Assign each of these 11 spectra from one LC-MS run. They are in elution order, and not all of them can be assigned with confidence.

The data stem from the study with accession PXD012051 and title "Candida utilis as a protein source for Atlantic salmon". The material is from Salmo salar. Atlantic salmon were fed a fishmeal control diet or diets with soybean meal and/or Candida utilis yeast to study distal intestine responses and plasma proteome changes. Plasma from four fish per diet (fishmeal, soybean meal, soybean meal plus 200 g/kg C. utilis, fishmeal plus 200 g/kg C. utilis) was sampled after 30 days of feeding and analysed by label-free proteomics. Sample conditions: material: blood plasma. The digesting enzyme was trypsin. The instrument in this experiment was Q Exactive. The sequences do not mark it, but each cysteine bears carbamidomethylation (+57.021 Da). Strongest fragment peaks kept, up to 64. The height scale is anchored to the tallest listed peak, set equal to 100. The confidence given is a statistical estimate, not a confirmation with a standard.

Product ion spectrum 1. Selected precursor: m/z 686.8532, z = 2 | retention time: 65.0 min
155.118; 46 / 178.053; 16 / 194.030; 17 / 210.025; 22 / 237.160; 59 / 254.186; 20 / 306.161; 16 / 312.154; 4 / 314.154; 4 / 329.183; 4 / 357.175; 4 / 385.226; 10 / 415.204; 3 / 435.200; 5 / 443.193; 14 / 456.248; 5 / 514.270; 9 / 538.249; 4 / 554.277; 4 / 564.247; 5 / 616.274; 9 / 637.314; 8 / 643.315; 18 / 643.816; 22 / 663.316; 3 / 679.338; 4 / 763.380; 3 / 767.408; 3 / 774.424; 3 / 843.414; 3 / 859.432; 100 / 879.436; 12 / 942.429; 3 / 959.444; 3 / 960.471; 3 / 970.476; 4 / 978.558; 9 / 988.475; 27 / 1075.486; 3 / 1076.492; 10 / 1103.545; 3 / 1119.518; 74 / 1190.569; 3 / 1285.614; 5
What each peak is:
mz,ion
237.160,b_2-NH3
254.186,b_2
306.161,y_2
385.226,b_3
435.200,y_3
514.270,b_4
564.247,y_4
663.316,y_5
859.432,y_7
970.476,y_8-H2O
988.475,y_8
1119.518,y_9
Candidate: [+26.0157]-VKMEPVVEEMR
Certainty: 35%
Other possibilities: none

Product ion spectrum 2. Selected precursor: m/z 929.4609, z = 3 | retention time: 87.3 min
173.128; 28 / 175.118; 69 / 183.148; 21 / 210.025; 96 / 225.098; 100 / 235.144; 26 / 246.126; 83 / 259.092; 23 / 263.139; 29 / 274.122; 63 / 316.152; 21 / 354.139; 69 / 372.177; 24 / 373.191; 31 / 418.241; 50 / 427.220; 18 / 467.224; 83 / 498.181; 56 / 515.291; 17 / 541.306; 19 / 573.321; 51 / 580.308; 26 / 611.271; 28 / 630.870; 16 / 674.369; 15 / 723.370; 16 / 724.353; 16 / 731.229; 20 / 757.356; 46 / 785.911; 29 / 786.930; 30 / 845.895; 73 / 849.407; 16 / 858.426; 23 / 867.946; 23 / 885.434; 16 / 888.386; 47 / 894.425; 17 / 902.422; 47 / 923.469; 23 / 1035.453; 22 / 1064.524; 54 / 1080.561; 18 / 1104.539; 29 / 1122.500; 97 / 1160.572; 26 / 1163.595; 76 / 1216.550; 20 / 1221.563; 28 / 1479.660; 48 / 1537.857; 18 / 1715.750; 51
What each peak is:
mz,ion
175.118,y_1
316.152,int. EVS
372.177,int. EEL
418.241,y_3
498.181,b_4-H2O
611.271,b_5-H2O
724.353,b_6-H2O
757.356,y_6
867.946,b_15-NH3 2+
888.386,y_7
902.422,y_15 2+
923.469,precursor-H2O 3+
1035.453,y_8
1080.561,b_9-NH3
1122.500,y_9
1221.563,y_10
1479.660,y_12
Candidate: QQ[+0.9840]EELLLKNPIEEVSFMSHDKDR
Certainty: 45%
Other possibilities: QQEELLLKNPIEEVSFMSHDKDR picked at isotope +1, probability 20%; QQEELLLKN[+0.9840]PIEEVSFMSHDKDR, probability 15%; Q[+0.9840]QEELLLKNPIEEVSFMSHDKDR, probability 10%
A deamidated peptide is hard to tell from a heavier isotope of the unmodified one.

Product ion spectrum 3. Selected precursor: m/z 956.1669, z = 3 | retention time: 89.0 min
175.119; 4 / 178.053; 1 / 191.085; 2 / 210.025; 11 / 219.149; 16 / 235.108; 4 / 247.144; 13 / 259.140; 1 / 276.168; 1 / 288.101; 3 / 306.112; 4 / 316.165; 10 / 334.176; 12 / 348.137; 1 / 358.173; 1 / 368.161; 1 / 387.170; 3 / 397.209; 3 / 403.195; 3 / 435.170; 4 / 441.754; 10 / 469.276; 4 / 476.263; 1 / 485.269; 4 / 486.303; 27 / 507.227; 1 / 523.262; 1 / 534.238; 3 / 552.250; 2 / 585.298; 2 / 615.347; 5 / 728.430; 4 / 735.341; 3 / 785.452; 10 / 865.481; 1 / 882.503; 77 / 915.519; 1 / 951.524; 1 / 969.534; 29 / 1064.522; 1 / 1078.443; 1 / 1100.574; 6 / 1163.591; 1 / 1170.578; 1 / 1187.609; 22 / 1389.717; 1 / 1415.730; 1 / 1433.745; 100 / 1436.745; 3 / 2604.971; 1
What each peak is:
mz,ion
175.119,y_1
259.140,y_2-NH3
276.168,y_2
316.165,int. VFS-H2O
334.176,int. VFS
387.170,int. MTPG
397.209,int. PGLE
441.754,y_8 2+
469.276,y_4-NH3
486.303,y_4
615.347,y_5
728.430,y_6
785.452,y_7
865.481,y_8-NH3
882.503,y_8
Candidate: TIYTPASTVYYRVFSMTPGLEPLTR picked at isotope +3
Certainty: 90%
Other possibilities: none

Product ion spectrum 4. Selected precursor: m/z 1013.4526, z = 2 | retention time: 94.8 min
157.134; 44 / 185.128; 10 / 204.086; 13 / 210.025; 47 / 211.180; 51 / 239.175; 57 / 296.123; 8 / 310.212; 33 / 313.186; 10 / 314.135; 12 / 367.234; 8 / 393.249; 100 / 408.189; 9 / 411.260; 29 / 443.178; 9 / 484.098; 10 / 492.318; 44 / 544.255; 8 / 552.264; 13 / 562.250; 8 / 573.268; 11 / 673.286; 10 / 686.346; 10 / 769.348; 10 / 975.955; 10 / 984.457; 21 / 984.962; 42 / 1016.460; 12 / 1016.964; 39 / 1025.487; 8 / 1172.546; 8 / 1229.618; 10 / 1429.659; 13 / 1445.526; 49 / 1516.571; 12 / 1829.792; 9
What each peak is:
mz,ion
211.180,a_2
239.175,b_2
310.212,b_3
393.249,b_4-H2O
411.260,b_4
492.318,b_5-H2O
1445.526,y_12
1516.571,y_13
Candidate: [+26.0157]-IVATVAPCCSGDMVTCMK
Certainty: 35%
Other possibilities: none

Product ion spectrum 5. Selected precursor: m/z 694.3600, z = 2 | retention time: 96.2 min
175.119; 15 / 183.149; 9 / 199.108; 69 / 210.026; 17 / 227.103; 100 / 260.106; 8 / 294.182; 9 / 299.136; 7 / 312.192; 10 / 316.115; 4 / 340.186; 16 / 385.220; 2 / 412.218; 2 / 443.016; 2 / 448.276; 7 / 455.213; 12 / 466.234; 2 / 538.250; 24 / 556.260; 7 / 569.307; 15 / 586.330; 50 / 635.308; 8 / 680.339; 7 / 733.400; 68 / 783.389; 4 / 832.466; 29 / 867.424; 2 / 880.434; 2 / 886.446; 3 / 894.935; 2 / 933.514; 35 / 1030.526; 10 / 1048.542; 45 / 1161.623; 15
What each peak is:
mz,ion
175.119,y_1
199.108,a_2
227.103,b_2
299.136,int. PSN
312.192,a_3
340.186,b_3
385.220,y_3-NH3
412.218,int. PSNI
455.213,b_4
538.250,b_5-H2O
556.260,b_5
569.307,y_5-NH3
586.330,y_5
733.400,y_6
832.466,y_7
933.514,y_8
1030.526,y_9-H2O
1048.542,y_9
1161.623,y_10
Candidate: [+26.0157]-EAIDTVFPSNIR
Certainty: 90%
Other possibilities: none

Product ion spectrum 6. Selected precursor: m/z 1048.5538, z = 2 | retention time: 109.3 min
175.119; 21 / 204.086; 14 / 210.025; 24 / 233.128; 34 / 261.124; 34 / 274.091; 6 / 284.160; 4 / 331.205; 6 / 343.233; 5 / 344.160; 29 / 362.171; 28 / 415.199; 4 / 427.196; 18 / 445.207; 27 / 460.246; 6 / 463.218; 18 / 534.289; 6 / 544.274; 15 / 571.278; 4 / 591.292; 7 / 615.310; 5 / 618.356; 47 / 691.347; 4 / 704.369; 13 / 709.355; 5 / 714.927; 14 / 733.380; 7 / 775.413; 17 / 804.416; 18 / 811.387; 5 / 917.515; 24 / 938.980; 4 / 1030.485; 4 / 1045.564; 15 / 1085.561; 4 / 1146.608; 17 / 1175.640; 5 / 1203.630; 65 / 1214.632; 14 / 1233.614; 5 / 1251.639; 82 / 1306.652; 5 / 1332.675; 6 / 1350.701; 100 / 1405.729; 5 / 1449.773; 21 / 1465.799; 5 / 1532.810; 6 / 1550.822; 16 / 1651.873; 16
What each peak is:
mz,ion
175.119,y_1
233.128,int. PY-CO
261.124,int. PY
344.160,int. PYT-H2O
362.171,int. PYT
463.218,int. PYTT
618.356,y_6
709.355,int. PYTTVF
733.380,y_7
804.416,y_8
917.515,y_9
1045.564,y_10
1146.608,y_11
1203.630,y_12
1332.675,y_13-H2O
1350.701,y_13
1449.773,y_14
1532.810,y_15-H2O
1550.822,y_15
1651.873,y_16
Candidate: LAPYTTVFGTQLADATATVR
Certainty: 99%
Other possibilities: none

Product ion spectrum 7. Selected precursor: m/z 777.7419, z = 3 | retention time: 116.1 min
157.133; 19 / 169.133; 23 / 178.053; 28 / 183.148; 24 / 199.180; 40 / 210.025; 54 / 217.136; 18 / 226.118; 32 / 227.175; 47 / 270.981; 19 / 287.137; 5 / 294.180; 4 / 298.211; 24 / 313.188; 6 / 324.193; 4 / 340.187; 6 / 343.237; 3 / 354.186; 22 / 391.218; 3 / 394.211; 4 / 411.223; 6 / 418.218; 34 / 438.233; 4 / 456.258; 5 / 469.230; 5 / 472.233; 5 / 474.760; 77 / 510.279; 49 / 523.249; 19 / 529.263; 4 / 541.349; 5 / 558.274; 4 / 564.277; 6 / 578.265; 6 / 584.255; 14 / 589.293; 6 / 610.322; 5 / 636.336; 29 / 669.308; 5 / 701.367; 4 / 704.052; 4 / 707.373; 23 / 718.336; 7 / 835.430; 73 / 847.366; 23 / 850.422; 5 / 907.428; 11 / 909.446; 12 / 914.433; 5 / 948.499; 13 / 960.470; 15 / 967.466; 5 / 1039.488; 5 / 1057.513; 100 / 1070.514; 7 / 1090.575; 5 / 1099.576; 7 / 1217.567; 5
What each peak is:
mz,ion
226.118,b_2
313.188,int. LAQ
340.187,int. PIE
394.211,b_4
411.223,int. PAEL
456.258,y_4-H2O
469.230,int. PIEE
523.249,b_5
529.263,y_9 2+
584.255,int. PIEED
589.293,y_5
610.322,int. PAELAQ
636.336,b_6
707.373,b_7
718.336,y_6
835.430,b_8
847.366,y_7
948.499,b_9
960.470,y_8
1039.488,y_9-H2O
1057.513,y_9
1090.575,b_11
Candidate: PQPAELAQLAAALPIEEDQQAK
Certainty: 99%
Other possibilities: none

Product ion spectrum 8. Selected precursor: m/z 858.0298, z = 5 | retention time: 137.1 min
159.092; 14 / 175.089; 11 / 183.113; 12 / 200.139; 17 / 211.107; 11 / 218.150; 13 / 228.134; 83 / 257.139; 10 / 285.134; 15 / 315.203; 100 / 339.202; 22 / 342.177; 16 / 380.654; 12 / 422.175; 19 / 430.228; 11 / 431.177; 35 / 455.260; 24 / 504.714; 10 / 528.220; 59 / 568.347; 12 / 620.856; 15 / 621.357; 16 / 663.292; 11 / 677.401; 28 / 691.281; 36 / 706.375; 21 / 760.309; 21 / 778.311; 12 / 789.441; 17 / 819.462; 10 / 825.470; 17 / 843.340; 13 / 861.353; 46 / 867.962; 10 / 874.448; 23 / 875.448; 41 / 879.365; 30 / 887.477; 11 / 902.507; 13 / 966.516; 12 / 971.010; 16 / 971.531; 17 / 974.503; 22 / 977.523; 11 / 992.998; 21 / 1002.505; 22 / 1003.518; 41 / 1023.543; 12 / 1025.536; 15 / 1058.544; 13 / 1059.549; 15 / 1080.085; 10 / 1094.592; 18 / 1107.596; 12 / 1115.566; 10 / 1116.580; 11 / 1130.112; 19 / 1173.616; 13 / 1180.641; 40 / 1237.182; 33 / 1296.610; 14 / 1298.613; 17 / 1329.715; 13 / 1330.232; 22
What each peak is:
mz,ion
159.092,immonium W
200.139,y_2-H2O
218.150,y_2
257.139,a_2
285.134,b_2
315.203,y_3
380.654,b_7-H2O 2+
430.228,y_4
431.177,b_8-H2O 2+
504.714,b_9-H2O 2+
528.220,b_5
663.292,a_6
691.281,b_6
706.375,y_6
760.309,b_7-H2O
778.311,b_7
819.462,y_7
861.353,b_8-H2O
879.365,b_8
966.516,y_8
971.531,y_17 2+
1094.592,y_19 2+
1130.112,y_20 2+
1180.641,y_21 2+
1237.182,y_22 2+
1298.613,b_24-H2O 2+
1330.232,y_23 2+
Candidate: HFDGAYSTFGQGSGNTWLTAFVLRSFGKAQ[+0.9840]SFIYIDPAK
Certainty: 35%
Other possibilities: none

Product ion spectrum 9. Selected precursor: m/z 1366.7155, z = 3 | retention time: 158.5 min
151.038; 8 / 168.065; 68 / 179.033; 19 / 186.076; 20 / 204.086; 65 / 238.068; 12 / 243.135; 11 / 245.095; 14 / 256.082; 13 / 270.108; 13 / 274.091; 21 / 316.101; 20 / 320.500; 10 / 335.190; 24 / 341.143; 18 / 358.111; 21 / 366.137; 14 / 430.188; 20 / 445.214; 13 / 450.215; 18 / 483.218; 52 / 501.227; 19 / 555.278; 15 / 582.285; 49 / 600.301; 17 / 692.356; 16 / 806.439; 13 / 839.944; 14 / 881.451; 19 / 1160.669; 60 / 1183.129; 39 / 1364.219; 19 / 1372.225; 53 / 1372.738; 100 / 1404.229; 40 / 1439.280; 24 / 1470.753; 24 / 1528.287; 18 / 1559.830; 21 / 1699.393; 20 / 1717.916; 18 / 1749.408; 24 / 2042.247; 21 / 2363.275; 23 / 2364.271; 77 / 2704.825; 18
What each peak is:
mz,ion
270.108,b_3-H2O
335.190,y_3
341.143,b_4-H2O
430.188,b_5
450.215,y_4
483.218,b_6-H2O
501.227,b_6
582.285,b_7-H2O
600.301,b_7
692.356,y_6
1160.669,y_10-H2O
1372.225,y_24-CH4SO 2+
1372.738,y_24-CH4SO 2+ iso1
1404.229,y_24 2+
2363.275,y_20
2364.271,y_20 iso1
Candidate: GTEAAAVTTIEIMPM[+15.9949]SLPDTIMLNRPFLLFILEDSTK picked at isotope +3
Certainty: 45%
Other possibilities: GTEAAAVTTIEIMPMSLPDTIM[+15.9949]LNRPFLLFILEDSTK picked at isotope +3, probability 10%
The doubt is over which residue is modified.

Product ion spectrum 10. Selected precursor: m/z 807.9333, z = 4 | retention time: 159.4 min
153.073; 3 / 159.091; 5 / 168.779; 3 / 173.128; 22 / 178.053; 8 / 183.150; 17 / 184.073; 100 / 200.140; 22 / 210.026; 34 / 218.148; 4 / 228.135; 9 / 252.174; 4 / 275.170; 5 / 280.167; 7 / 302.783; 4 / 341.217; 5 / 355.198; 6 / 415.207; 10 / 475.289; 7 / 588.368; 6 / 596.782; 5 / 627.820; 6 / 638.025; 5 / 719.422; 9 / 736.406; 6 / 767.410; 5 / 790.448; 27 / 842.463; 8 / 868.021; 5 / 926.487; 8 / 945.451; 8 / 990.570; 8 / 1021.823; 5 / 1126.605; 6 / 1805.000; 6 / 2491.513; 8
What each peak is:
mz,ion
173.128,a_2
200.140,y_2-H2O
218.148,y_2
275.170,y_3
355.198,int. SPLG
475.289,y_5
588.368,y_6
719.422,y_7
790.448,y_8
945.451,b_9
990.570,y_10
Candidate: SLSKANTENMNIFFSPLGIATSLAMLSLGAK picked at isotope +2
Certainty: 85%
Other possibilities: none

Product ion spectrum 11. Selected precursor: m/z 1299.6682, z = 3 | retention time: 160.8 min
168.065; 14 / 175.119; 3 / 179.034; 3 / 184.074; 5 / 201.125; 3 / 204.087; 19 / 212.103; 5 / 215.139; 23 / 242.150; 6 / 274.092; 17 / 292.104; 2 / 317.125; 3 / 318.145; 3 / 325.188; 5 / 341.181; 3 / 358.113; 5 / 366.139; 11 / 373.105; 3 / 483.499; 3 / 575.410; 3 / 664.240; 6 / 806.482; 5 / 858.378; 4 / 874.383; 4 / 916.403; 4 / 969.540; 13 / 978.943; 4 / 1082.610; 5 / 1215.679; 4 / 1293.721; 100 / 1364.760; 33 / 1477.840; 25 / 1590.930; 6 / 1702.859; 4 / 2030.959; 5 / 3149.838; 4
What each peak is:
mz,ion
175.119,y_1
212.103,int. PN
242.150,int. LQ
318.145,int. PYG
325.188,int. PNI
664.240,int. PYGCGE
806.482,y_6
969.540,y_7
1293.721,y_10
1364.760,y_11
1477.840,y_12
1590.930,y_13
Candidate: ALKNLDGLLQMPYGCGEQNMALLAPNIYILEYLR picked at isotope +2
Certainty: 25%
Other possibilities: ALKNLDGLLQMPYGCGEQN[+0.9840]MALLAPNIYILEYLR picked at isotope +1, probability 15%; ALKN[+0.9840]LDGLLQMPYGCGEQNMALLAPNIYILEYLR picked at isotope +1, probability 15%
A deamidated peptide is hard to tell from a heavier isotope of the unmodified one.